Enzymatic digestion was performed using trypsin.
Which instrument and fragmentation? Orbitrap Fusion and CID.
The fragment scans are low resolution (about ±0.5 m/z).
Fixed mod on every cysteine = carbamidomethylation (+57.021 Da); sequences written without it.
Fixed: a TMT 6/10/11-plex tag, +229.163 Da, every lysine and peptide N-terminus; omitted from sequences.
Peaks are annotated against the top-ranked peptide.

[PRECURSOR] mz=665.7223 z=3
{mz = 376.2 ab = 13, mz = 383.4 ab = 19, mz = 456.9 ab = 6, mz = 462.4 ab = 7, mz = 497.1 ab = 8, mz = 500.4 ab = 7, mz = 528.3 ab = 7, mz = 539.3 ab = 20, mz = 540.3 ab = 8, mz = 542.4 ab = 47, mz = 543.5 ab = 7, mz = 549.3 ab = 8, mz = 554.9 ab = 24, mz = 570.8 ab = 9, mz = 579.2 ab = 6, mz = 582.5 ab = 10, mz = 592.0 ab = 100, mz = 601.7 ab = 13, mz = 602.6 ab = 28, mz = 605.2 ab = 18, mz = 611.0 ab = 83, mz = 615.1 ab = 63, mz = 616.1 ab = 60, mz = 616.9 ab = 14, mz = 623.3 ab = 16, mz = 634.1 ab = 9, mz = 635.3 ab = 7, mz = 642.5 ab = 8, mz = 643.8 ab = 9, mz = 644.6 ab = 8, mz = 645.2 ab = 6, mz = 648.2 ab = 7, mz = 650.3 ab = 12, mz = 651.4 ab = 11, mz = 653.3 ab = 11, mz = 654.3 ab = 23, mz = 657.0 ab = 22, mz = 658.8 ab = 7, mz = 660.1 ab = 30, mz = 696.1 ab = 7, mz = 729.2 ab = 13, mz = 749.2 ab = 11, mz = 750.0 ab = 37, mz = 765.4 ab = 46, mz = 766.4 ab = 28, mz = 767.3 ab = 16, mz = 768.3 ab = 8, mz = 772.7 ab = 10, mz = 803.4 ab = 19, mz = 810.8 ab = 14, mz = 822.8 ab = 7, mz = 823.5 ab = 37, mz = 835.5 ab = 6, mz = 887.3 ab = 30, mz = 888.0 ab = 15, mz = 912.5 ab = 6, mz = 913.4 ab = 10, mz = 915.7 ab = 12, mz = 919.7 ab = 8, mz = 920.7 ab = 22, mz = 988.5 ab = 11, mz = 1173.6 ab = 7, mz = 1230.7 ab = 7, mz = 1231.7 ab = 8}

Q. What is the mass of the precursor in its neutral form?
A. A neutral mass of 1994.145 Da follows from (m/z − 1.00728) × 3.

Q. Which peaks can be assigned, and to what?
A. y1 +K 376.2 | y2 +Y 539.3 | y4 +PE 765.4 | y4²⁺ 383.4 | y5 +F 912.5 | y5²⁺ 456.9 | y8²⁺ +TIC 643.8 | y10²⁺ +PL 749.2 | b6²⁺ 462.4 | b7²⁺ +C 542.4 | b8 +F 1230.7 | b10²⁺ +PE 729.2 | y3-H2O 650.3 | b11²⁺ or b5 810.8 | precursor-H2O³⁺ 660.1 | y2 iso1 540.3 | y4 iso1 766.4

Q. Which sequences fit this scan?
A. RIPLTICFPEYK
Confidence: 99%

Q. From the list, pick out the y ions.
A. y1, y2, y4, y5, y8 and y10.

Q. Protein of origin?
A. Guanine nucleotide-binding protein G(z) subunit alpha (GNAZ, P19086), residues 281 to 292.

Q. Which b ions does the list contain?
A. b6, b7, b8 and b10.

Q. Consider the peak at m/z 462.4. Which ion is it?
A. The identity of the m/z 462.4 peak is b6²⁺: the first 6 residues (RIPLTI), charge 2+.